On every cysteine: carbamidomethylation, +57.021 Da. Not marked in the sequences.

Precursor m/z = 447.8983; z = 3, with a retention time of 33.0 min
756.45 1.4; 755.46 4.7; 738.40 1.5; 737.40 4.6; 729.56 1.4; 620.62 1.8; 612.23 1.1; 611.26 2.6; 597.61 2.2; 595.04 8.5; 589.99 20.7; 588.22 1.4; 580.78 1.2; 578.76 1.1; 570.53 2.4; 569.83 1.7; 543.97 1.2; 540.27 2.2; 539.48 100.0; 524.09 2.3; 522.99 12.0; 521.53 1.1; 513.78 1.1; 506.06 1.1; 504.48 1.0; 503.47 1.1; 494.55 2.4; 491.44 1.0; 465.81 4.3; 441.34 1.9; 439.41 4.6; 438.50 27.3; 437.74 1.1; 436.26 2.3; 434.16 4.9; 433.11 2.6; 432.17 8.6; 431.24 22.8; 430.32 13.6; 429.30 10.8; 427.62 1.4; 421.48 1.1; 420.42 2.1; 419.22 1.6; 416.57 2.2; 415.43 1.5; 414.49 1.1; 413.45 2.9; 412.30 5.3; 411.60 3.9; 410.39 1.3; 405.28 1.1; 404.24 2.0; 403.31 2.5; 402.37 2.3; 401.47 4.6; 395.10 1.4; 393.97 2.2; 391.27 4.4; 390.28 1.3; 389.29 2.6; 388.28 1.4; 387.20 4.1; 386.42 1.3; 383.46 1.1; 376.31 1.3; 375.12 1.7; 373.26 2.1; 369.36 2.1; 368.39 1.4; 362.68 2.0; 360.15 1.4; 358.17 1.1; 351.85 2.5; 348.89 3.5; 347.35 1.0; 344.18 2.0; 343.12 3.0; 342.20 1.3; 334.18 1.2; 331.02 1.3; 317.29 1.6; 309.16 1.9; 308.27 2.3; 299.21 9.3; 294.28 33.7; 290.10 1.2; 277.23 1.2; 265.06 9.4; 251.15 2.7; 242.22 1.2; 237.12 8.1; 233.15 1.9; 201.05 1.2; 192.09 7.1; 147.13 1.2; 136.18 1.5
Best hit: YTFEVDVRANK (near certain)
Molecular formula: C60H92N16O19
Bonds covered: 5 of 10
From protein: Large ribosomal subunit protein uL23 (rplW, P42924)
Protein's organism: Bacillus subtilis
Neutral mass: 1340.673 Da
Stretches of unproven order: Y1-T2, V7-K11
Marked peaks: 237.12 a2 | 265.06 b2 | 294.28 y5++ | 351.85 y6++ | 401.47 y7++ | 412.30 b3 | 465.81 y8++ | 539.48 y9++ | 755.46 b6 | 756.45 b6 isotope

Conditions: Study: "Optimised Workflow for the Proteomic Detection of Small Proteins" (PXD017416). This one is from Bacillus subtilis subsp. subtilis str. 168. Conditions of this sample: strain: 168 trp+; material: cells (intracellular proteins); extract: Lys-C digest; method: LTQ Orbitrap Elite, CID. Peptide fragmentation: CID. The fragment scans are low resolution (about ±0.5 m/z).